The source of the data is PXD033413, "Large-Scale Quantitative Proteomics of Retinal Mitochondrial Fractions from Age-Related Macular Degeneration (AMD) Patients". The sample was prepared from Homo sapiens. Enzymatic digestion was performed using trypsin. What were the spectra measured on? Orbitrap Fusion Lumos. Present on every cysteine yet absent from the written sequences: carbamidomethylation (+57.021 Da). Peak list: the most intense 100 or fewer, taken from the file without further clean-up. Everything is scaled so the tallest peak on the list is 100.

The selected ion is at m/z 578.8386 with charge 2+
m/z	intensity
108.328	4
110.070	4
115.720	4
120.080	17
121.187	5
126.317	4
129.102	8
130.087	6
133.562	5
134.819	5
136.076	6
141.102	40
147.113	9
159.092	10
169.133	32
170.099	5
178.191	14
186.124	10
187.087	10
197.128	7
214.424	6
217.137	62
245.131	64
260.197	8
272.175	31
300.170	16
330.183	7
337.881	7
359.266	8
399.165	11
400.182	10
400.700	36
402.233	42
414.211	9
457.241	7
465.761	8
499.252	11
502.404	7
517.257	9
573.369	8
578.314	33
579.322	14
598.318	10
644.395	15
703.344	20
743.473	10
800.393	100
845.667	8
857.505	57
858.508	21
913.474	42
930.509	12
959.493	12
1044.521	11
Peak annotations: 147.113 y1, 260.197 y2, 359.266 y3, 573.369 y5, 644.395 y6, 743.473 y7, 857.505 y8, 300.170 b2, 414.211 b3, 129.102 y1-H2O, 130.087 y1-NH3, 272.175 a2, 400.182 internal NVAD, 159.092 immonium W, 858.508 y8 isotope
Top hit: LWNVADVVIK (confidence 0.99)
Mods: none | Molecular formula: C55H89N13O14 | Calculated mass: 1155.6652 Da | Precursor mass error: -2.2 ppm | Cleavages seen: 7 of 9 | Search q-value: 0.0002 | Protein: Dolichyl-diphosphooligosaccharide--protein glycosyltransferase subunit 2 (RPN2, P04844) | Location: 495-504 | Organism: Homo sapiens | Measured neutral mass: 1155.663 Da | Peptide ends: one end was not made by the enzyme | Residues the ladder does not order: L1-W2, D6-V7